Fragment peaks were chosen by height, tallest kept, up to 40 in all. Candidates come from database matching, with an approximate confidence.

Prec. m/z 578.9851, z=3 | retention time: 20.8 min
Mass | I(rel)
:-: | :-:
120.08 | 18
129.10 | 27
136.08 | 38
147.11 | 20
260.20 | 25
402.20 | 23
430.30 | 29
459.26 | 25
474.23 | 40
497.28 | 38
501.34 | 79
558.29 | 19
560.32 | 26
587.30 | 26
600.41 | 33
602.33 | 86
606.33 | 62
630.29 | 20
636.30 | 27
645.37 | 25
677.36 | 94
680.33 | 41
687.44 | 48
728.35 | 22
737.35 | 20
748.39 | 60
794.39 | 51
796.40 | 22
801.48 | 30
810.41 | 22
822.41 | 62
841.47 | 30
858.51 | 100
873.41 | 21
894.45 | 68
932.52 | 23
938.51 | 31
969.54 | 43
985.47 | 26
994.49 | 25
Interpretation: FKTSAAAAEGNSVAGIIK [confident]
Mods: none; Elemental formula: C76H127N21O25; Monoisotopic mass: 1733.9312 Da; Mass error: +1.3 ppm; Share of listed intensity explained: 46%; Protein: Mitochondrial ATP synthase subunit ASA6 (PPAR00522_LOCUS7081, E6PBK8); Peptide ends: one end was not made by the enzyme; Residues whose order the peaks leave open: F1-A6, G15-I16
Fragment annotation: y9 = 858.51; b7 = 677.36; y5 = 501.34; b6 = 606.33; b8 = 748.39; y7 = 687.44; y10-H2O = 969.54; y6 = 600.41; y9-NH3 = 841.47; y8 = 801.48; y4 = 430.30; y1-H2O = 129.10; y2 = 260.20; y1 = 147.11; F immonium = 120.08

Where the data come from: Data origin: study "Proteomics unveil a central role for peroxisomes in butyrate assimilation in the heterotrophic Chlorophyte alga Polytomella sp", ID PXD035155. Sample organism: Polytomella sp. SAG 198.80. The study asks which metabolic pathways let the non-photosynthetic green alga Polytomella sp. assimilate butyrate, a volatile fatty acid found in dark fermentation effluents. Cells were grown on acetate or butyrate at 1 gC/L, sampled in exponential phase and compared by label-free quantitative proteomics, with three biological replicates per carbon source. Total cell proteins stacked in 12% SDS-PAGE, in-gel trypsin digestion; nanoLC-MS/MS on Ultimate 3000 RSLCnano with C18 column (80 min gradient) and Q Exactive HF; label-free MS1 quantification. Experimental condition: strain: SAG 198.80; material: cells; medium: HAP medium with acetate (1 gC/L); time: exponential growth phase. Digested with trypsin. These spectra were measured on Q Exactive HF.